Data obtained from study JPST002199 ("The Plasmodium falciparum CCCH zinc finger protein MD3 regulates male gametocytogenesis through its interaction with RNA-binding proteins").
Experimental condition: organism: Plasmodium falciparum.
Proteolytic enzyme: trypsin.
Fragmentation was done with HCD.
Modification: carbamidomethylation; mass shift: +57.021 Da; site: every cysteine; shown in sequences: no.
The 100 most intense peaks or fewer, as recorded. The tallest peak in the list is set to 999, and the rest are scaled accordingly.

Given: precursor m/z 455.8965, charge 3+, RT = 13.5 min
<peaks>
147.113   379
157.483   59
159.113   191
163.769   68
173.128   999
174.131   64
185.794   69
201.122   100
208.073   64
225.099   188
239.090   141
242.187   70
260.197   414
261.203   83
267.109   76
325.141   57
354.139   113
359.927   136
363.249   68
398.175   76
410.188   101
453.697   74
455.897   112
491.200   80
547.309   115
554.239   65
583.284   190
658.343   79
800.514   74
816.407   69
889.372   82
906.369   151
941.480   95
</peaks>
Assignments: 147.11 (y1) | 173.13 (a2) | 174.13 (a2+i) | 201.12 (b2) | 225.10 (internal-SH) | 242.19 (y2-H2O) | 260.20 (y2) | 267.11 (internal-HE) | 354.14 (internal-SHE) | 410.19 (b7^2) | 455.90 (prec^3) | 491.20 (internal-SHEH) | 547.31 (y5) | 583.28 (y10^2) | 658.34 (y6-NH3)
Sequences that fit:
1) SISHEHQATDLK: 90%
PTMs: none
Chemical formula: C57H92N18O21
Share of listed intensity explained: 66%
Cleavages seen: 4 of 11
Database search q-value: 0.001
Measured neutral mass: 1364.668 Da
Order taken from the database: S1-I2, S3-Q7, A8-D10